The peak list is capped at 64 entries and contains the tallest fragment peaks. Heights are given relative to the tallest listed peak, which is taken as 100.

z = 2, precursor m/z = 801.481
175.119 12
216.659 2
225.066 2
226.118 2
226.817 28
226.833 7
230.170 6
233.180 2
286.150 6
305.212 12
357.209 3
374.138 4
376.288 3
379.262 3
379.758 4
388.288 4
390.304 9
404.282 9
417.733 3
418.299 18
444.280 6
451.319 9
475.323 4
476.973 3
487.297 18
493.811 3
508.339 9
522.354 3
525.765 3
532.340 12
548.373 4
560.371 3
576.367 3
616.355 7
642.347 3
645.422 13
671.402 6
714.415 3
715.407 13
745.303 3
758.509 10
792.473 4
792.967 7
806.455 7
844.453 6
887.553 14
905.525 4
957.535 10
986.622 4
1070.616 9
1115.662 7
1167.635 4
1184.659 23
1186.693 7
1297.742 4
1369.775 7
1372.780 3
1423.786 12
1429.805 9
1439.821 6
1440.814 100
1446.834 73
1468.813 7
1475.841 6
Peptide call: [TMTpro]-LNLIEVEAIQR
Estimated confidence: 99%
Formula: C65[13C]7H125N17[15N]2O21
Share of listed intensity explained: 36%
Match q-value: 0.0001
Precursor neutral mass: 1600.947 Da
Marked peaks:
175.119 12 y1
216.659 2 unassigned
225.066 2 unassigned
226.118 2 unassigned
226.817 28 unassigned
226.833 7 unassigned
230.170 6 unassigned
233.180 2 unassigned
286.150 6 y2-NH3
305.212 12 cleaved tag
357.209 3 unassigned
374.138 4 unassigned
376.288 3 unassigned
379.262 3 unassigned
379.758 4 unassigned
388.288 4 unassigned
390.304 9 a1
404.282 9 unassigned
417.733 3 unassigned
418.299 18 b1
444.280 6 unassigned
451.319 9 unassigned
475.323 4 unassigned
476.973 3 unassigned
487.297 18 y4
493.811 3 unassigned
508.339 9 unassigned
522.354 3 unassigned
525.765 3 unassigned
532.340 12 b2
548.373 4 unassigned
560.371 3 unassigned
576.367 3 unassigned
616.355 7 unassigned
642.347 3 unassigned
645.422 13 b3
671.402 6 unassigned
714.415 3 unassigned
715.407 13 y6
745.303 3 unassigned
758.509 10 b4
792.473 4 precursor-H2O(2+)
792.967 7 precursor-NH3(2+)
806.455 7 unassigned
844.453 6 y7
887.553 14 b5
905.525 4 unassigned
957.535 10 y8
986.622 4 b6
1070.616 9 y9
1115.662 7 b7
1167.635 4 y10-NH3
1184.659 23 y10
1186.693 7 b8
1297.742 4 unassigned
1369.775 7 unassigned
1372.780 3 unassigned
1423.786 12 unassigned
1429.805 9 unassigned
1439.821 6 unassigned
1440.814 100 unassigned
1446.834 73 unassigned
1468.813 7 unassigned
1475.841 6 unassigned

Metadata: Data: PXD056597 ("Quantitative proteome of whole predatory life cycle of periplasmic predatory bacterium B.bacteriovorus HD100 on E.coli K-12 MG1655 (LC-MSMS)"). Organism of origin: Bdellovibrio bacteriovorus HD100. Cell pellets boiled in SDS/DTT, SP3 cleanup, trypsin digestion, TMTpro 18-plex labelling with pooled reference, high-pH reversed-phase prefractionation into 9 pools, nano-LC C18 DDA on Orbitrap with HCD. Experimental condition: strain: HD100 and K-12 MG1655; material: cell pellet; genotype: wild type; medium: Ca/HEPES buffer. The proteins had been digested by trypsin. Source instrument: Orbitrap Fusion Lumos.